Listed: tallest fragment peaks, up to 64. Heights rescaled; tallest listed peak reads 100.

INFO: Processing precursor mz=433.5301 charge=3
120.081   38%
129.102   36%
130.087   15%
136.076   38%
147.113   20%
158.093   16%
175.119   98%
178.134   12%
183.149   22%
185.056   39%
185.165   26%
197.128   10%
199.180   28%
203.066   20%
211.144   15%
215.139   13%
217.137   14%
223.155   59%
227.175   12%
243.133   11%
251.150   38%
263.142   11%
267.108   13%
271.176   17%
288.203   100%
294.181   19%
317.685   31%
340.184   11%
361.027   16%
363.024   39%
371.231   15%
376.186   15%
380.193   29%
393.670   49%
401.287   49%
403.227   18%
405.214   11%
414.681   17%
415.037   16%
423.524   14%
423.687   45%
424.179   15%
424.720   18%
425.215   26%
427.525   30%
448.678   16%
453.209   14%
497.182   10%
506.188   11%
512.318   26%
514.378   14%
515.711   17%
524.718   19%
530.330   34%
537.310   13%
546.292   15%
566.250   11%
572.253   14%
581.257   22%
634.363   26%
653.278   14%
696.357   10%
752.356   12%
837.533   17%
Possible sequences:
1. HISDLYEDLR, carrying a calcium ion in place of two protons (+37.947 Da) at an undetermined site, 90%
Organism: Homo sapiens
Neutral mass: 1297.568 Da
Peak labels:
120.081   38% = unknown
129.102   36% = unknown
130.087   15% = unknown
136.076   38% = imm(Y)
147.113   20% = unknown
158.093   16% = y1-NH3
175.119   98% = y1
178.134   12% = unknown
183.149   22% = unknown
185.056   39% = unknown
185.165   26% = unknown
197.128   10% = unknown
199.180   28% = unknown
203.066   20% = unknown
211.144   15% = unknown
215.139   13% = unknown
217.137   14% = unknown
223.155   59% = a2
227.175   12% = unknown
243.133   11% = unknown
251.150   38% = b2
263.142   11% = unknown
267.108   13% = unknown
271.176   17% = y2-NH3
288.203   100% = y2
294.181   19% = unknown
317.685   31% = unknown
340.184   11% = unknown
361.027   16% = unknown
363.024   39% = unknown
371.231   15% = unknown
376.186   15% = unknown
380.193   29% = unknown
393.670   49% = unknown
401.287   49% = unknown
403.227   18% = y3
405.214   11% = unknown
414.681   17% = y6-H2O++
415.037   16% = unknown
423.524   14% = unknown
423.687   45% = y6++
424.179   15% = unknown
424.720   18% = unknown
425.215   26% = a4
427.525   30% = parent-H2O+++
448.678   16% = b7++
453.209   14% = b4
497.182   10% = b8-H2O++
506.188   11% = b8++
512.318   26% = unknown
514.378   14% = unknown
515.711   17% = y8-H2O++
524.718   19% = y8++
530.330   34% = unknown
537.310   13% = unknown
546.292   15% = unknown
566.250   11% = unknown
572.253   14% = y9-H2O++
581.257   22% = y9++
634.363   26% = unknown
653.278   14% = unknown
696.357   10% = unknown
752.356   12% = unknown
837.533   17% = unknown

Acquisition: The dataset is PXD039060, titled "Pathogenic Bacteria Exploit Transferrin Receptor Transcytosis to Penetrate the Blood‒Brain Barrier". Sample: Homo sapiens. The sample: strain: HBMEC (human brain microvascular endothelial cells). The proteins underwent trypsin digestion. Data were collected with HCD fragmentation on Q Exactive HF.